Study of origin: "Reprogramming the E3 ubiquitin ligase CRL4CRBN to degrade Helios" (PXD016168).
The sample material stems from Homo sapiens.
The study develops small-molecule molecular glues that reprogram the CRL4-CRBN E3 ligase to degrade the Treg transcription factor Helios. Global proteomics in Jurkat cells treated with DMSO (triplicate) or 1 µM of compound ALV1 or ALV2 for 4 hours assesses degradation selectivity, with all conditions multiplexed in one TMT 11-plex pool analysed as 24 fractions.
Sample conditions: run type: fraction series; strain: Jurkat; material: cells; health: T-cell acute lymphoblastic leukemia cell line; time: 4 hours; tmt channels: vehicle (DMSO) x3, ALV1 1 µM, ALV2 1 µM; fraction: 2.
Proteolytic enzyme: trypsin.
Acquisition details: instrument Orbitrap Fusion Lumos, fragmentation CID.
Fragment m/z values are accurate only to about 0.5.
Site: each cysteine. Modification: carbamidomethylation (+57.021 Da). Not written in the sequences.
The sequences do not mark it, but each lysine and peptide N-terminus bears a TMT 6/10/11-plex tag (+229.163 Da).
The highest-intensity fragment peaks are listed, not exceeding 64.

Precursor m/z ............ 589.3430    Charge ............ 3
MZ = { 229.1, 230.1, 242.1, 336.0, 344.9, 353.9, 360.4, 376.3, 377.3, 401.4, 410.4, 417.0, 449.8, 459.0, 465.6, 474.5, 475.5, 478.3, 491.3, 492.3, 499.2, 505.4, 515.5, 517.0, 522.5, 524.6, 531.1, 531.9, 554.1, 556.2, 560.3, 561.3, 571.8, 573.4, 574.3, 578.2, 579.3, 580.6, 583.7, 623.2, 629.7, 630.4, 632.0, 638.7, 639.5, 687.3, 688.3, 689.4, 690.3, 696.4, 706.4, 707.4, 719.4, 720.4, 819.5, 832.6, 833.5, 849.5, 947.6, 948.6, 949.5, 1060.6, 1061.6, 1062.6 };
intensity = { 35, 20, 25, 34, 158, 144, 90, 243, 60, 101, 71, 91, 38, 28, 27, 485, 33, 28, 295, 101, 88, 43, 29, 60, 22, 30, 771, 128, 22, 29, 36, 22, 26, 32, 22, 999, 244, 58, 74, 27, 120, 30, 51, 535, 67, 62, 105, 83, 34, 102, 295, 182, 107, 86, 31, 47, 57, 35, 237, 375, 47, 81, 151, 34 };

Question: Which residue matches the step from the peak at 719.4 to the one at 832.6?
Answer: Taking the difference yields 113.2, in agreement with leucine or isoleucine (L/I), residue mass 113.1.

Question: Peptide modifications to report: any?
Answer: No reportable modification.

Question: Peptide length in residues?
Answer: The peptide is 11 residues long.

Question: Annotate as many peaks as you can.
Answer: y1 +K = 376.3, y2 +D = 491.3, y3 +S = 578.2, y4 +Q = 706.4, y4^2+ = 353.9, y5 +I = 819.5, y5^2+ = 410.4, b2 +FT = 478.3, b4 +LQ = 719.4, b4^2+ = 360.4, b5 +L = 832.6, b5^2+ = 417.0, b6 +D = 947.6, b6^2+ = 474.5, b7 +I = 1060.6, b7^2+ = 531.1, b9^2+ +QS = 638.7, y3-18 = 560.3, y4-18 = 688.3, y5-18^2+ = 401.4, b3-18 = 573.4, y2 isotope = 492.3, y3 isotope = 579.3

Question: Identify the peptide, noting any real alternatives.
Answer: FTLQLDIQSDK
Match confidence: 99%

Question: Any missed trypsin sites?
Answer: No missed sites.

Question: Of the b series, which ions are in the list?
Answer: b2, b4, b5, b6, b7 and b9.

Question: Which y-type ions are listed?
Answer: y1, y2, y3, y4 and y5.

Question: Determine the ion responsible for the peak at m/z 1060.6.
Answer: The peak at m/z 1060.6 is assigned to b7, which represents the first 7 residues (FTLQLDI), charge 1+.